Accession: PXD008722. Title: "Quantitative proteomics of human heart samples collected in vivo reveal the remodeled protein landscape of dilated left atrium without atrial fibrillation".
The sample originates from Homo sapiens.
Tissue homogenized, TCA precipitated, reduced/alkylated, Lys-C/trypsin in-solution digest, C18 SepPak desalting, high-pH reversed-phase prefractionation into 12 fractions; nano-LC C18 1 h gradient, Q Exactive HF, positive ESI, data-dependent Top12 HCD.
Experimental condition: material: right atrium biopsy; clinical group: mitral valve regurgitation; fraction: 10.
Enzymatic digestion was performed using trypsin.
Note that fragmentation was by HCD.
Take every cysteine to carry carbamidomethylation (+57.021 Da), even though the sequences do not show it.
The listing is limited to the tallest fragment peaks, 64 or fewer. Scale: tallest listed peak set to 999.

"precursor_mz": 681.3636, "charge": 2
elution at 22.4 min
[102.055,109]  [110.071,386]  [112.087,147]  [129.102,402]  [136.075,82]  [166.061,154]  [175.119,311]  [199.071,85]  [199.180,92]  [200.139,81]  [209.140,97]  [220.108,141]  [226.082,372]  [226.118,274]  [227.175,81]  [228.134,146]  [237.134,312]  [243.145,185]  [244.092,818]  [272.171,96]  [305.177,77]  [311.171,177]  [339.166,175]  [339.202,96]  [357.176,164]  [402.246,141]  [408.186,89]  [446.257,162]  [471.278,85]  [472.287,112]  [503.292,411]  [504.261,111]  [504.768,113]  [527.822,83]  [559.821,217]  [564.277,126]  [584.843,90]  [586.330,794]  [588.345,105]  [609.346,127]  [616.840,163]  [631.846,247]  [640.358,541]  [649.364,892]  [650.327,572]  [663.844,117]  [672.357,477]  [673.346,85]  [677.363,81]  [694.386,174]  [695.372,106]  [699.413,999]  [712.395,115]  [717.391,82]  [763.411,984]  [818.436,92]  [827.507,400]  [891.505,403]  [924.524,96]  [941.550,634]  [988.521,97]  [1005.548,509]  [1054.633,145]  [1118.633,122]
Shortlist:
1. ENLNKLM[+15.9949]TNLR | firm
Modifications: oxidation on M7; Elemental formula: C56H100N18O19S; Theoretical neutral mass: 1360.7133 Da; Precursor mass error: -0.5 ppm; Share of listed intensity explained: 70%; Bonds covered: 9 of 10; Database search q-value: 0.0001
Annotation: 102.055 a(1) | 112.087 imm. R-NH3 | 175.119 y(1) | 200.139 int(NL-CO) | 226.082 b(2)-H2O | 228.134 int(NL) | 243.145 int(NK) | 244.092 b(2) | 339.166 b(3)-H2O | 357.176 b(3) | 402.246 y(3) | 446.257 y(7)²⁺ | 503.292 y(4) | 527.822 y(9)-CH4SO²⁺ | 559.821 y(9)²⁺ | 584.843 y(10)-CH4SO²⁺ | 586.330 y(5)-CH4SO | 616.840 y(10)²⁺ | 649.364 precursor-CH4SO²⁺ | 650.327 y(5) | 672.357 precursor-H2O²⁺ | 694.386 b(6)-H2O | 695.372 b(6)-NH3 | 699.413 y(6)-CH4SO | 712.395 b(6) | 763.411 y(6) | 827.507 y(7)-CH4SO | 891.505 y(7) | 941.550 y(8)-CH4SO | 988.521 y(8)-NH3 | 1005.548 y(8) | 1054.633 y(9)-CH4SO | 1118.633 y(9)